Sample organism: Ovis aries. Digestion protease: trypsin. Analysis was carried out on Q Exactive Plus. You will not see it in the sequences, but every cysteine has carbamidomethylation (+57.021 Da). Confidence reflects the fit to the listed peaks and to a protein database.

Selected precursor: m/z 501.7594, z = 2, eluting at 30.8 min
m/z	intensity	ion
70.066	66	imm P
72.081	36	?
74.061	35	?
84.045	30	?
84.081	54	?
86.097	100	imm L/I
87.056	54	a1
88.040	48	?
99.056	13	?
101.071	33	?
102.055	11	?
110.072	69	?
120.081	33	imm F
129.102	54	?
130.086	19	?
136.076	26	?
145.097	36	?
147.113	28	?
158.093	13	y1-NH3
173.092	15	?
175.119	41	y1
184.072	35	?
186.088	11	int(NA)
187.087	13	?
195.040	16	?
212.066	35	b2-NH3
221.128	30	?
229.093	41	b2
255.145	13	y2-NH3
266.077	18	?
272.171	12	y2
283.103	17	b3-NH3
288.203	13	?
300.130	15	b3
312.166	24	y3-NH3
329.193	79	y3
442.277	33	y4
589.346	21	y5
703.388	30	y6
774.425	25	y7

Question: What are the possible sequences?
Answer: NNANFIGPR
ID confidence: 99%
Not ruled out: nothing close

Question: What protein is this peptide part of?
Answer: Sperm equatorial segment protein 1 (SPESP1, A0AC11BKY4), residues 65 to 73; it is shared, with other genes numbering 1.

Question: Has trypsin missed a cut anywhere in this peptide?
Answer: No, none.